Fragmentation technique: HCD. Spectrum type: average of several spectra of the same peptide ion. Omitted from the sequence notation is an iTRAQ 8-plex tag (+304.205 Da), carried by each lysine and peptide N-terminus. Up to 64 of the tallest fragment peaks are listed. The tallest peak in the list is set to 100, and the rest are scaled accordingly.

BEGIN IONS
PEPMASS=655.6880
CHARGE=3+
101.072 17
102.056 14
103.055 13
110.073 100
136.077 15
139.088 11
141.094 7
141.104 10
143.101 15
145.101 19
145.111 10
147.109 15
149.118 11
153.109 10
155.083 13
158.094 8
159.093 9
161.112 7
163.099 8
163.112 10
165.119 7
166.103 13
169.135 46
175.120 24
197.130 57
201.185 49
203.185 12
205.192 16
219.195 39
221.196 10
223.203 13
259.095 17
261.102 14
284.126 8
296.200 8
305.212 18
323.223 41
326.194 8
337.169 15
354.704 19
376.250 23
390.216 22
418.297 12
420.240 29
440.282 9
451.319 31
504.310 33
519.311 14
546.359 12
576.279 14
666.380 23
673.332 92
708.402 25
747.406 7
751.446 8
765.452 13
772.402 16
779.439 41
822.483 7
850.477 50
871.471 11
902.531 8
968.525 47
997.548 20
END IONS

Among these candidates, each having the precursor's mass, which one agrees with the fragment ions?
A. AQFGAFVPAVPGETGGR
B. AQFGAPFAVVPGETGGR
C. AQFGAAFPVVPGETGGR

Candidate C, AQFGAAFPVVPGETGGR. In terms of matched b and y ions, the counts are 10 for A, 11 for B and 14 for C.

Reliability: 99%
Marked peaks:
101.072	immonium Q
102.056	immonium E
158.094	y1-NH3
175.120	y1
284.126	internal PGE
296.200	internal PVV
305.212	intact tag
337.169	y7^2+
376.250	b1
390.216	y4
504.310	b2
576.279	y6
673.332	y7
708.402	b4
751.446	a5
772.402	y8
779.439	b5
822.483	a6
850.477	b6
871.471	y9
968.525	y10
997.548	b7